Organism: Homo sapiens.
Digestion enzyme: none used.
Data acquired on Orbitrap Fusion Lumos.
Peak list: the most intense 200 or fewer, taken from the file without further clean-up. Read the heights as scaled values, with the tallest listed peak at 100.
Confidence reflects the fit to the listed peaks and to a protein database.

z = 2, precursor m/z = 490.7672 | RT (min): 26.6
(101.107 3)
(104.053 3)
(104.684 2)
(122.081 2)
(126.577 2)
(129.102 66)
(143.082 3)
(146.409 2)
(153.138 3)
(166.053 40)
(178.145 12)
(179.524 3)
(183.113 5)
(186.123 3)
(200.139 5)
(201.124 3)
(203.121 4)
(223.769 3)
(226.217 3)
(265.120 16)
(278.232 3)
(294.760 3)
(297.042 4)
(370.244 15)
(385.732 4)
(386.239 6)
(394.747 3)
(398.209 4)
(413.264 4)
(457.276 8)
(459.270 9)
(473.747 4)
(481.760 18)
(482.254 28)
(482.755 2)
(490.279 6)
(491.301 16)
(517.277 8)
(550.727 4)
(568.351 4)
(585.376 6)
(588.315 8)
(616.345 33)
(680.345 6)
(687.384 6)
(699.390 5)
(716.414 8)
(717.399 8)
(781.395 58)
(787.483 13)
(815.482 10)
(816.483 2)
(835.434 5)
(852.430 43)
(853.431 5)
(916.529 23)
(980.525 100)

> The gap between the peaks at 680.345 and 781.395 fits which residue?
The residue mass of threonine (T) is 101.048, which matches the gap of 101.050.

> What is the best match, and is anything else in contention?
{"KATGKVMVM(ox)": "near certain"}

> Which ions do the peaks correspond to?
a(1) 101.107 | imm M 104.053 | y(1) 166.053 | b(2)-NH3 183.113 | b(2) 200.139 | y(2)-CH4SO 201.124 | y(2) 265.120 | internal TGKV 386.239 | precursor-H2O 2+ 481.760 | precursor-NH3 2+ 482.254 | precursor-NH3 2+ M+1 482.755 | b(6)-NH3 568.351 | b(6) 585.376 | y(6)-CH4SO 616.345 | y(6) 680.345 | b(7)-NH3 699.390 | b(7) 716.414 | y(7)-CH4SO 717.399 | y(7) 781.395 | a(8) 787.483 | b(8) 815.482 | b(8) M+1 816.483 | y(8) 852.430 | y(8) M+1 853.431 | precursor 980.525